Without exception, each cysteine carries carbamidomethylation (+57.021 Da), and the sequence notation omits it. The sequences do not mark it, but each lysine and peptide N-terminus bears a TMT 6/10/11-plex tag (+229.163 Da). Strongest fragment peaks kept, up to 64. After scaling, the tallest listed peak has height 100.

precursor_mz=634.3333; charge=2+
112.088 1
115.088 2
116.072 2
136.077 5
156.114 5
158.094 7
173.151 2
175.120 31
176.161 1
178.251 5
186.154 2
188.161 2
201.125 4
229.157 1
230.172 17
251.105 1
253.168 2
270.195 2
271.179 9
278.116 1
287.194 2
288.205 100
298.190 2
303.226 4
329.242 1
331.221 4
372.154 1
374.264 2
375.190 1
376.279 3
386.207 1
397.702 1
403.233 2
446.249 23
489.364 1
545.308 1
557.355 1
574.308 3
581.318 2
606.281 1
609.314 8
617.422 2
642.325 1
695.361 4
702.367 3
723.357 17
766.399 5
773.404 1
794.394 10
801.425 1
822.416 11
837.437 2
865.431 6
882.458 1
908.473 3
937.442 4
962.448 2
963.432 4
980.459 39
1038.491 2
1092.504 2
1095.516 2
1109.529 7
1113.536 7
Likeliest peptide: TDYNAADIR - almost certain
Mods: only the fixed ones
Chemical formula: C51[13C]4H87N14[15N]O19
Monoisotopic mass: 1266.6407 Da
Matched intensity: 81%
Bond coverage: 8 of 8
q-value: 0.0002
Observed mass: 1266.652 Da
Peak assignments: 288.205 y2, 980.459 b7, 175.120 y1, 446.249 b2, 723.357 b4, 230.172 intact tag, 822.416 y7, 794.394 b5, 271.179 y2-NH3, 609.314 b3, 158.094 y1-NH3, 865.431 b6, 766.399 a5, 136.077 immonium Y, 331.221 b1, 963.432 b7-NH3, 695.361 a4, 303.226 a1, 937.442 y8, 581.318 a3, 837.437 a6, 962.448 b7-H2O, 270.195 y2-H2O, 403.233 y3, 278.116 internal-YN, 642.325 y6-NH3, 372.154 internal-NAAD, 386.207 y3-NH3, 112.088 immonium R-NH3, 545.308 y5

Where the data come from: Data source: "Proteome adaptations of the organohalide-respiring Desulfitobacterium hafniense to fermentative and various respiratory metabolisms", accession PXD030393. The sample was obtained from Desulfitobacterium hafniense DCB-2. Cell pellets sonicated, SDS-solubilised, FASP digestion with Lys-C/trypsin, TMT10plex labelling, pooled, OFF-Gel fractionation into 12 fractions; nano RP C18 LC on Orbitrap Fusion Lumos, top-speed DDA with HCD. Conditions of this sample: strain: DCB-2; material: cells; extract: OFF-Gel peptide fraction; fraction: 01. The proteins underwent trypsin digestion. Recorded with HCD fragmentation (instrument: Orbitrap Fusion Lumos).